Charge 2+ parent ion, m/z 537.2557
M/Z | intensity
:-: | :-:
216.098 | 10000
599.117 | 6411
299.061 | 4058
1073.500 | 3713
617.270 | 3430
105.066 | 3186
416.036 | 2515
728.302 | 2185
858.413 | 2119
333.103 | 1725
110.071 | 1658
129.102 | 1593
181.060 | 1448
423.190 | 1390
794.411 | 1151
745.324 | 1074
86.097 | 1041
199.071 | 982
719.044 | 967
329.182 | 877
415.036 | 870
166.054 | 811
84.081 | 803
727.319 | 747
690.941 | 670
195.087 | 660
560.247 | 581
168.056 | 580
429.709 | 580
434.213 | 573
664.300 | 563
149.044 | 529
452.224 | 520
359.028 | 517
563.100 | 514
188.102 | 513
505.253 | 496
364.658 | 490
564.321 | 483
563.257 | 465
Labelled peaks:
166.054 → y1 +M[Oxidation]
423.190 → y3 +KE
560.247 → y4 +H
617.270 → y5 +G
745.324 → y6 +Q
858.413 → y7 +I
429.709 → y7(2+)
216.098 → b2 +SQ
329.182 → b3 +I
727.319 → y6-H2O
728.302 → y6-NH3
364.658 → y6-NH3(2+)
794.411 → y7-CH4SO
199.071 → b2-NH3
188.102 → a2
505.253 → prec-CH4SO(2+)
1073.500 → prec
195.087 → GH internal
452.224 → GHKE internal
84.081 → immonium K-NH3
86.097 → immonium L/I
110.071 → immonium H
Peptide: SQIQGHKEM[Oxidation]
Reliability: 99%
Chemical formula: C43H72N14O16S
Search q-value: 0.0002
Protein: Sorting nexin-8 (SNX8, Q9Y5X2)
Residues: 421-429
Organism: Homo sapiens
Precursor neutral mass: 1072.497 Da

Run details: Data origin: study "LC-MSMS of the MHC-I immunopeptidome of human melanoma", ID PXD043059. Species sampled: Homo sapiens. Sample conditions: extract: MHC class I immunoprecipitated peptides. Take into account that no protease digestion was applied to these peptides. The measurements were made on orbitrap.